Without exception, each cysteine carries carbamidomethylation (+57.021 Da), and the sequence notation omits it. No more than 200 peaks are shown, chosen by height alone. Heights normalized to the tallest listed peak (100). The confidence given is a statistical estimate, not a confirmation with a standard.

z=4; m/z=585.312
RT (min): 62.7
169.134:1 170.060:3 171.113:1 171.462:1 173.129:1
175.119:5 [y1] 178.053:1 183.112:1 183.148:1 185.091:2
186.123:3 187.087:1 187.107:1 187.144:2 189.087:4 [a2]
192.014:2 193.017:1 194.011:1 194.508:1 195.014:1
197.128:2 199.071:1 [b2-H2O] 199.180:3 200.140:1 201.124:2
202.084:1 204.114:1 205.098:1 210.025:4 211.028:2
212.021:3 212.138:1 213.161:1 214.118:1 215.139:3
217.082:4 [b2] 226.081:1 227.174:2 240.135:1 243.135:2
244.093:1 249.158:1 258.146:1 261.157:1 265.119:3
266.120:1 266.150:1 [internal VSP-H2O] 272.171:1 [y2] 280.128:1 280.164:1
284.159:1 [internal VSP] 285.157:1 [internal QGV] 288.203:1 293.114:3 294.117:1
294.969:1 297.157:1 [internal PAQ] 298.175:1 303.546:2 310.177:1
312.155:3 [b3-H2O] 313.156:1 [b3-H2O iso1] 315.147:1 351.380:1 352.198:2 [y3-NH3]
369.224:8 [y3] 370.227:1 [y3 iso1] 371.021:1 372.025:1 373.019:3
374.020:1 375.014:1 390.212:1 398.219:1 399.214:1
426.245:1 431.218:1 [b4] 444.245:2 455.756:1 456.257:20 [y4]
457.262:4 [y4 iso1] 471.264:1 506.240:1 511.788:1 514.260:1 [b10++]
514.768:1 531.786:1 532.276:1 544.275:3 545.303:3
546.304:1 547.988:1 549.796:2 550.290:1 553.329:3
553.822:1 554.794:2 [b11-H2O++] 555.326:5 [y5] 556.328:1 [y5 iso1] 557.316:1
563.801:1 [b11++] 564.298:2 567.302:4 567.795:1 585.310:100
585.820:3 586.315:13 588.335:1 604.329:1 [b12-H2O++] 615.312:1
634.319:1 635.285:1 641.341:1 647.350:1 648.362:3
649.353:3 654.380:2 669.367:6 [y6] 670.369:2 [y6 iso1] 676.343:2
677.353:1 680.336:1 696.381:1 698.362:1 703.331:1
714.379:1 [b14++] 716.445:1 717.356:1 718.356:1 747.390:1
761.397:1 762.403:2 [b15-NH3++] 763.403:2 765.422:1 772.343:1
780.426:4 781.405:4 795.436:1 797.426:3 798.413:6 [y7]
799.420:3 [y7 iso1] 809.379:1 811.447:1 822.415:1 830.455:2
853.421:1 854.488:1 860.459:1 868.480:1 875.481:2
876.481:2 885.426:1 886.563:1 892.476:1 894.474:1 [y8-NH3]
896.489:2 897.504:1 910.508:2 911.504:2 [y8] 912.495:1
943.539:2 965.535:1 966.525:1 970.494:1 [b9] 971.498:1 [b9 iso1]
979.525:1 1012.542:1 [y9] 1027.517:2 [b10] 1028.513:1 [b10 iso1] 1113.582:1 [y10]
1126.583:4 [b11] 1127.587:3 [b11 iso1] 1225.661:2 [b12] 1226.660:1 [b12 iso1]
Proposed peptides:
  DTLTSRPAQGVVTTLENVSPPR (prob. 99%)
Elemental formula: C99H168N30O35
Matched intensity: 27%
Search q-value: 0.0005
Neutral mass: 2337.219 Da
Likely interfering peptide: KQELEEILHEMEAR (3+, m/z 585.63): 506.240 = y4 | 635.285 = y5 | 772.343 = y6 | 885.426 = y7

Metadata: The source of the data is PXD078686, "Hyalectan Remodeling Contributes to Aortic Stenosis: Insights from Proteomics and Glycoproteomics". Sampled organism(s): Homo sapiens. Recorded for this sample: material: aortic valve leaflet; extract: 4 M guanidine hydrochloride extract (core matrisome), deglycosylated. Protease: trypsin. Instrument used: Q Exactive HF. Fragmentation used: HCD.